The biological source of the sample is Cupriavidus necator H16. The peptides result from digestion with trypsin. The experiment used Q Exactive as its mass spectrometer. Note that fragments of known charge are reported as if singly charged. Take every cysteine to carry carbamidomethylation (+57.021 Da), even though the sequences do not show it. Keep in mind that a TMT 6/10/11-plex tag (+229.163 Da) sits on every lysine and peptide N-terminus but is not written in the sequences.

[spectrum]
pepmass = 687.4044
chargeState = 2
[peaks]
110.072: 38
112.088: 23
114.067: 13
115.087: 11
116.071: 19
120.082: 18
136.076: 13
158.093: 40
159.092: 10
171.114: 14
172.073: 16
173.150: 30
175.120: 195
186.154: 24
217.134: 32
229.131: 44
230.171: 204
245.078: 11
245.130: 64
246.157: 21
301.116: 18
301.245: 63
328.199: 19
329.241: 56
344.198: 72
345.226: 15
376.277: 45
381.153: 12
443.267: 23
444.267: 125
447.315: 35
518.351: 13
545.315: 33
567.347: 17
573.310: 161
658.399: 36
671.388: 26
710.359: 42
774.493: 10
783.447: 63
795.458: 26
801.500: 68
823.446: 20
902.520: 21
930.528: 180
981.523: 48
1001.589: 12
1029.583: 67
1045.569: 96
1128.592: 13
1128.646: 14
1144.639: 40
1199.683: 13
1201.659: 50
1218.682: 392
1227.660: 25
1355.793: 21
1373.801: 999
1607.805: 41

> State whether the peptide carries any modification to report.
The answer is no.

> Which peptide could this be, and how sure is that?
VDEIPFVVAR
Certainty: high

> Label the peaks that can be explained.
112.088 imm R-NH3
120.082 imm F
158.093 y1-NH3
175.120 y1
229.131 y2-NH3
230.171 whole tag
246.157 y2
301.245 a1
328.199 y3-NH3
329.241 b1
344.198 internal PFV
345.226 y3
443.267 internal PFVV
444.267 b2
545.315 a3
573.310 b3
671.388 y6-NH3
783.447 b5
801.500 y7
902.520 a6
930.528 b6
1001.589 a7
1029.583 b7
1045.569 y9
1128.646 b8
1199.683 b9
1373.801 precursor

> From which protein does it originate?
Aconitate hydratase (acnA, Q0K8F1), residues 77 to 86.